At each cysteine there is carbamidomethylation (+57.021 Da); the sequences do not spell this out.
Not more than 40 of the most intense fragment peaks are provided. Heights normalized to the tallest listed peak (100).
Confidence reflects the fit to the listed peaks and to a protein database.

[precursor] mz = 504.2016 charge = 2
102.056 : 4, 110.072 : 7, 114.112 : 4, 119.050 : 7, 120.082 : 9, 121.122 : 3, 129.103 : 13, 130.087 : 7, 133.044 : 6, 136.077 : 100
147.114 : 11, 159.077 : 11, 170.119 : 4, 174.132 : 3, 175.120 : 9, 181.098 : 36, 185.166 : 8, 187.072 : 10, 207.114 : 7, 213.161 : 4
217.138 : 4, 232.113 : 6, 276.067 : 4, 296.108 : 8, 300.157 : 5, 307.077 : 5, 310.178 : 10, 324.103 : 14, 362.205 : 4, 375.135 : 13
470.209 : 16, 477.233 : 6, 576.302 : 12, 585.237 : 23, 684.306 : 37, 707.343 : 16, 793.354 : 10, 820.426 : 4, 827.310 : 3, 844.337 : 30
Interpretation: YCVDCYK
ID confidence: 0.99
Mods: only the fixed ones | Molecular formula: C43H62N10O14S2 | Calculated mass: 1006.3888 Da | Mass error: -0.2 ppm | Explained intensity: 60% | Bond coverage: 6 of 6 | Organism: Homo sapiens | Residues whose order the peaks leave open: none
Ions assigned:
136.077: imm(Y)
684.306: y5
844.337: y6
585.237: y4
470.209: y3
324.103: b2
375.135: internal CVD
129.103: y1-H2O
147.114: y1
310.178: y2
296.108: a2
130.087: y1-NH3
133.044: imm(C(cam))
276.067: internal DC
827.310: y6-NH3

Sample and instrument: The biological material was derived from Homo sapiens. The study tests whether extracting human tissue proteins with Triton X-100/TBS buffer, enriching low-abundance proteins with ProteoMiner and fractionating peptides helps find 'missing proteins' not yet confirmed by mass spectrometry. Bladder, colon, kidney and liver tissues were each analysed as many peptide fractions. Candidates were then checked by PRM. The sample: material: kidney tissue; method: LC-MS/MS, Q Exactive HF. For these spectra the fragmentation method was HCD.